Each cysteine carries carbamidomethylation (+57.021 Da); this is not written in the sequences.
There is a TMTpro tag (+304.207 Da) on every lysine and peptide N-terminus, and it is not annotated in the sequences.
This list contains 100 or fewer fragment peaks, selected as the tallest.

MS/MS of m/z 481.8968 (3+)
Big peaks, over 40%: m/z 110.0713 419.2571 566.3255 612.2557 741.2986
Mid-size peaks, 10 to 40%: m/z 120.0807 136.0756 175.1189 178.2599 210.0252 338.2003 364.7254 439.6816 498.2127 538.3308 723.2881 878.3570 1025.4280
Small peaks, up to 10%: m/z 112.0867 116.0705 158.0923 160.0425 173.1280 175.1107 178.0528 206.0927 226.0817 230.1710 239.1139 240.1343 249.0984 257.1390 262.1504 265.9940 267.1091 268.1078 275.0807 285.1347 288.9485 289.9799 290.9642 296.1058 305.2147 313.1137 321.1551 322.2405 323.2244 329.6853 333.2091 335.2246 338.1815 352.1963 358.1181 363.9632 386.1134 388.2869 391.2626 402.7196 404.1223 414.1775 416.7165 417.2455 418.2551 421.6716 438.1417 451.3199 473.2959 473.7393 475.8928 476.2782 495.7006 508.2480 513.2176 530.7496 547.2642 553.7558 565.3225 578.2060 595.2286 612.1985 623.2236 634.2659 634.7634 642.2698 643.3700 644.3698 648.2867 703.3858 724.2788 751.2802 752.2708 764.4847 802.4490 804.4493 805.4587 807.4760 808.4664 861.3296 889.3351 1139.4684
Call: NFHENCYR (confidence 99%)
Modifications: only the fixed ones | Chemical formula: C56[13C]7H91N17[15N]2O18S | Monoisotopic mass: 1442.6686 Da | Share of listed intensity explained: 74% | Bond coverage: 7 of 7 | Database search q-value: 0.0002 | Residues whose order the peaks leave open: none
Identified fragments:
- imm(H), 110.07
- imm(R-17), 112.09
- imm(F), 120.08
- imm(Y), 136.08
- y1-17, 158.09
- y1, 175.12
- int HE-28, 239.11
- int HE-18, 249.10
- int FH-28, 257.14
- int HE, 267.11
- int NC, 275.08
- int FH, 285.13
- intact tag, 305.21
- y2-17, 321.16
- y2, 338.18
- b3^2, 352.20
- int ENC-18, 386.11
- a1, 391.26
- int ENC, 404.12
- int FHE, 414.18
- b4^2, 416.72
- b1, 419.26
- int NCY, 438.14
- y6^2, 439.68
- b5^2, 473.74
- parent-18^3, 475.89
- y3, 498.21
- y7^2, 513.22
- a2, 538.33
- b6^2, 553.76
- b2, 566.33
- y4-17, 595.23
- y4, 612.26
- b3, 703.39
- y5-18, 723.29
- y5-17, 724.28
- y5, 741.30
- y6-17, 861.33
- y6, 878.36
- y7, 1025.43

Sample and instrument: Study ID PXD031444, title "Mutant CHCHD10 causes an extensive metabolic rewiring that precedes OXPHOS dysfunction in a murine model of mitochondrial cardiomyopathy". Material from Mus musculus was analysed. Conditions of this sample: material: heart. Protein digestion was performed with trypsin. Spectra from Orbitrap Fusion Lumos, fragmentation method HCD.